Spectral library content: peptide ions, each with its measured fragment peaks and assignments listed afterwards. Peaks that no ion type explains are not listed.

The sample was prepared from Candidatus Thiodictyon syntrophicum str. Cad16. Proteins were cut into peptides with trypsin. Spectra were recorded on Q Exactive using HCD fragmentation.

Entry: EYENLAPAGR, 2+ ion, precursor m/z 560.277
136.0756 12 imm(Y)
175.1189 6 y1
240.1341 6 internal-APA
265.1179 28 a2
275.1028 21 b2-H2O
286.1509 5 y3-NH3
293.1118 8 b2
297.1551 9 internal-APAG
357.1755 6 internal-ENL
400.2297 100 y4
404.1474 11 b3-H2O
471.2674 81 y5
584.3525 27 y6
631.2709 9 b5-H2O
698.3976 34 y7
827.4366 24 y8
Estimated probability: 99%

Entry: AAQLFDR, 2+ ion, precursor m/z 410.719
120.0806 36 imm(F)
143.0811 31 b2
158.0923 9 y1-NH3
175.1186 100 y1
200.1025 7 internal-AQ
271.1396 11 b3
273.1187 11 y2-NH3
290.1452 39 y2
330.6758 38 y5-H2O²⁺
437.2140 71 y3
550.2977 88 y4
660.3500 15 y5-H2O
661.3306 47 y5-NH3
678.3554 39 y5
Estimated probability: 99%

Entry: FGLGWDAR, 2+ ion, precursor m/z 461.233
120.0810 90 imm(F)
143.1180 5 internal-GL-CO
158.0921 3 y1-NH3
171.1124 4 internal-GL
175.1190 19 y1
177.1021 15 a2
205.0969 23 b2
229.1299 4 y2-NH3
244.1076 6 internal-GW
246.1559 90 y2
361.1823 8 y3
547.2619 23 y4
587.2606 6 y5-NH3
604.2838 100 y5
717.3674 24 y6
774.3893 61 y7
Estimated probability: 99%

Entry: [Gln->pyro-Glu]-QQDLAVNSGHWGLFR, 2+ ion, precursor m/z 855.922
120.0806 7 imm(F)
175.1190 20 y1
212.1029 5 a2
240.0969 25 b2
282.1177 4 internal-SGH
300.1554 5 internal-DLA
322.1857 6 y2
355.1239 100 b3
440.2136 67 a4
468.2087 69 b4
492.2922 30 y4
537.2688 8 y9²⁺
539.2460 63 b5
622.3215 12 y11²⁺
638.3132 8 b6
678.3691 28 y5
678.8589 11 y12²⁺
815.4313 9 y6
846.9152 7 precursor-H2O²⁺
872.4514 24 y7
959.4784 34 y8
1033.4701 7 b10
1073.5248 96 y9
1172.5934 59 y10
1243.6365 53 y11
Estimated probability: 99%